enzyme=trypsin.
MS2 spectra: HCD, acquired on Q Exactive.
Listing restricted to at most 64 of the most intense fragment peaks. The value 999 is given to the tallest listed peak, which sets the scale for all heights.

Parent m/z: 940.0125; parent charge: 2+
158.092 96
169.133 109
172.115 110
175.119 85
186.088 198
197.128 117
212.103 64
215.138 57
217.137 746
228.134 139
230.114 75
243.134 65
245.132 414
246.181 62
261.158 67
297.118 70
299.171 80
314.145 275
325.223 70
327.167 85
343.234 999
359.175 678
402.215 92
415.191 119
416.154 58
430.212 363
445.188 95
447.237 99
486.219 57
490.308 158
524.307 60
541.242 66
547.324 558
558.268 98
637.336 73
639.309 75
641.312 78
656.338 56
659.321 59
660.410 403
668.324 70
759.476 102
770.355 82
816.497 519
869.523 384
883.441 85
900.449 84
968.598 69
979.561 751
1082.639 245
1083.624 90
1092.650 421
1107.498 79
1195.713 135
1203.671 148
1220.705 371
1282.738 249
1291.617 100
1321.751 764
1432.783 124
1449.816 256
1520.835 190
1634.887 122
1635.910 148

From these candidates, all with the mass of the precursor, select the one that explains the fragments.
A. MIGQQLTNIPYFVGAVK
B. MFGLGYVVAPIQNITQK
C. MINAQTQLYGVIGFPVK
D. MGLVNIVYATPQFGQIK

C. Count of matched b and y ions: 7 for A, 0 for B, 19 for C and 0 for D.

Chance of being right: 99%
Identified fragments:
y3	343.234
y12	1321.751
y9	979.561
a2	217.137
b3	359.175
y5	547.324
y8	816.497
y10	1092.650
b2	245.132
y6	660.410
y11	1220.705
b4	430.212
NAQ internal	314.145
y13	1449.816
NA internal	186.088
y14	1520.835
y4	490.308
y11-NH3	1203.671
IN internal	228.134
y13-NH3	1432.783
y15	1634.887
NAQT internal	415.191
PV internal	197.128
PV-CO internal	169.133
y7	759.476
b5	558.268
NA-CO internal	158.092
a4	402.215
b8-NH3	883.441
b7-NH3	770.355
INA internal	299.171
b6-H2O	641.312
QT internal	230.114
y3-H2O	325.223
b5-NH3	541.242
QT-H2O internal	212.103
y2	246.181
b6	659.321